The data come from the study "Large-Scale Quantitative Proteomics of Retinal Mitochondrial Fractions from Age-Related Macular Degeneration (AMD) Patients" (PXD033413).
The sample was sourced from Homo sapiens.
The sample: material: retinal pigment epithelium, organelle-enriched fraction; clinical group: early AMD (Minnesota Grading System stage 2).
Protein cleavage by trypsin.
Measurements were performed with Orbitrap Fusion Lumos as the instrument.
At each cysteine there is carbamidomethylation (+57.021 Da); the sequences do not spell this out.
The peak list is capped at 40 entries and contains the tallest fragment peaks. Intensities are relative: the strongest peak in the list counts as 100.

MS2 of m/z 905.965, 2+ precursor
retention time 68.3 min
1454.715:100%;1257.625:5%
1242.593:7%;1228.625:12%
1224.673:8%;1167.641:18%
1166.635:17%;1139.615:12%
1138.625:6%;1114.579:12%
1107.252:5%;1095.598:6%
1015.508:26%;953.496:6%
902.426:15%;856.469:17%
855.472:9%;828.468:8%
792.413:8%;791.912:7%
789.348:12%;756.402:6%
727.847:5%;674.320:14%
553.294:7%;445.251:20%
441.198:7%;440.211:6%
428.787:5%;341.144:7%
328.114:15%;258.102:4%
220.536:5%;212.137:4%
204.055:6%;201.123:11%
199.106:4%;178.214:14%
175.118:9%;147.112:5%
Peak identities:
y1 +R: 175.118
y4 +GNV: 445.251
y6 +ND: 674.320
y7 +D: 789.348
y8 +L: 902.426
y9 +L: 1015.508
y10 +V: 1114.579
y11 +N: 1228.625
y13 +PE: 1454.715
y14²⁺ +K: 791.912
a2: 201.123
internal PEN: 341.144
internal PENV: 440.211
internal PENVL: 553.294
y14²⁺ 13C: 792.413
Top candidate: DLKPENVLLDNDGNVR (99%)
Modified residues: none; Formula: C76H127N23O28; Calculated mass: 1809.9221 Da; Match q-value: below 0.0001; Organism: Homo sapiens; Observed mass: 1809.915 Da; Order not fixed by the main ion series: D1-L2, P4-E5, N11-D12, G13-V15